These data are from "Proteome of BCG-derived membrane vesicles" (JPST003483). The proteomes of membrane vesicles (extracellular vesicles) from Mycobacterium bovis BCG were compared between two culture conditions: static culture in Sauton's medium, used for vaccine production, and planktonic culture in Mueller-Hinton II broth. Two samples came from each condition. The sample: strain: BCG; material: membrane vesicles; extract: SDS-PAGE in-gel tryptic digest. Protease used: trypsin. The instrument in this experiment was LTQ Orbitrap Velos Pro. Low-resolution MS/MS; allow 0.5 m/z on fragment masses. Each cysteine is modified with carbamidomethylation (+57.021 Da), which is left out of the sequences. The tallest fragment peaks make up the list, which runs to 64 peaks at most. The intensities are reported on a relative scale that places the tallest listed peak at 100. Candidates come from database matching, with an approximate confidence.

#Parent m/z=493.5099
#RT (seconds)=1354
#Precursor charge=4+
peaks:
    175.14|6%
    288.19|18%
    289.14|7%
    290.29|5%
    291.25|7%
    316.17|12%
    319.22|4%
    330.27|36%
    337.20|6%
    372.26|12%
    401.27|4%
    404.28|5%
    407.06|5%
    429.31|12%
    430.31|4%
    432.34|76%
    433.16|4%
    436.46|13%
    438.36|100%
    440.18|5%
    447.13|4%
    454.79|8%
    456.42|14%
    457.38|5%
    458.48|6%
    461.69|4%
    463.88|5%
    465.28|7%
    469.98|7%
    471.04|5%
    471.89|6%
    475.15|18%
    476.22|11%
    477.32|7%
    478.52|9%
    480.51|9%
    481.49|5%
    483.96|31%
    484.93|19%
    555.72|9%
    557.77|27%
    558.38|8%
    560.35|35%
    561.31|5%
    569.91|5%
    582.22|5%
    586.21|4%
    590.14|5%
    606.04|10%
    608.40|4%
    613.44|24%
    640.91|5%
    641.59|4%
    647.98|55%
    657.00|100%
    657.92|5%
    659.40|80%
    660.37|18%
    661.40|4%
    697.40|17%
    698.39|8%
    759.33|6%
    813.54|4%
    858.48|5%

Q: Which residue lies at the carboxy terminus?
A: The residue is arginine (R).

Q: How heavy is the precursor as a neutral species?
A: 1970.010 Da, which is the difference m/z − 1.00728 multiplied by 4.

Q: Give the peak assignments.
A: 175.14 = y1 +R; 404.28 = y3 +DN; 557.77 = y10^2; 372.26 = y10^3; 608.40 = y11^2 +T; 657.00 = y12^2 +P; 438.36 = y12^3; 813.54 = y15^2 +TLV; 447.13 = b4; 659.40 = b6 +LV; 330.27 = b6^2; 647.98 = y12-H2O^2; 429.31 = b8^2 or b4-H2O; 560.35 = y4 or b5; 697.40 = b14-H2O^2 or y13-H2O^2; 660.37 = b6+i

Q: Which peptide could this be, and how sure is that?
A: {"HHATLVPTPGGTEIRDNR": "firm"}